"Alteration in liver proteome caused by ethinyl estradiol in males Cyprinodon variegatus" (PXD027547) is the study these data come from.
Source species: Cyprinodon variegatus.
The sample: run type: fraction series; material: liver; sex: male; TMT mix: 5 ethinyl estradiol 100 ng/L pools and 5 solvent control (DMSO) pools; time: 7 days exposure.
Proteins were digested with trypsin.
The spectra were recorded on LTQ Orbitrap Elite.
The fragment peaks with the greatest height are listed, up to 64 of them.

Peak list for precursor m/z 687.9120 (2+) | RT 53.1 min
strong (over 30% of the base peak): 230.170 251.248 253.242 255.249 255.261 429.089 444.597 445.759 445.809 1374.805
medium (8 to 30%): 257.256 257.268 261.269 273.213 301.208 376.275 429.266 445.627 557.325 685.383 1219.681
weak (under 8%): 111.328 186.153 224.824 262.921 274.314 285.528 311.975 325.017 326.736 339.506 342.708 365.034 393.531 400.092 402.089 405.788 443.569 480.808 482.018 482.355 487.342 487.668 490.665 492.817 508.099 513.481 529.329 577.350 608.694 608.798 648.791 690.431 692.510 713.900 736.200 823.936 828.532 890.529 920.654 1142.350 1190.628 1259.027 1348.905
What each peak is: 230.170 is tag ion | 1374.805 is precursor+ | 301.208 is b1+ | 557.325 is b3+ | 273.213 is a1+ | 685.383 is b4+ | 376.275 is y1+ | 429.266 is b2+ | 529.329 is a3+ | 577.350 is y3+ | 690.431 is y4+
Candidate: [TMT6plex]-AQQQLSNK[TMT6plex] (very likely)
Chemical formula: C53[13C]8H105N15[15N]2O18
Monoisotopic mass: 1373.8033 Da
Explained intensity: 19%
Bond coverage: 6 of 7
Residues the ladder does not order: S6-N7